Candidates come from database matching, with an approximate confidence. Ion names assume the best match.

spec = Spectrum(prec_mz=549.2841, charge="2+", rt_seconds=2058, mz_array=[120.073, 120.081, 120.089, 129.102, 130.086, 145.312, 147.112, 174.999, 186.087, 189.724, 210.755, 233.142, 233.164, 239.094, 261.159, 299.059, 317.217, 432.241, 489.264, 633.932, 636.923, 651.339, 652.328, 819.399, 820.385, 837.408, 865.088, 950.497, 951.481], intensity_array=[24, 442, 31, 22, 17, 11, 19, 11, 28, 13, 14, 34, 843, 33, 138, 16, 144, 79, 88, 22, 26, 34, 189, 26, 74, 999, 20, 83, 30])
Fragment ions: 147.112 = y1 +K, 317.217 = y3 +GL, 432.241 = y4 +N[Deamidated], 489.264 = y5 +G, 652.328 = y6 +Y, 837.408 = y8 +GQ, 950.497 = y9 +I, 261.159 = b2 +FI, 129.102 = y1-18, 130.086 = y1-17, 820.385 = y8-17, 233.164 = a2, 186.087 = internal GQ, 120.081 = F immonium
Best match: FIGQYGN[Deamidated]GLK
Assignment confidence: 99%
Other possibilities: none
PTMs: deamidation on N7
Molecular formula: C51H76N12O15
Theoretical neutral mass: 1096.5553 Da
Precursor error: -1.5 ppm
Explained intensity: 90%
Backbone bonds with an ion: 7 of 9
Taxon: Homo sapiens
Measured neutral mass: 1096.554 Da

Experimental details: Derived from Homo sapiens. Cleavage enzyme: trypsin. Fragmentation by HCD.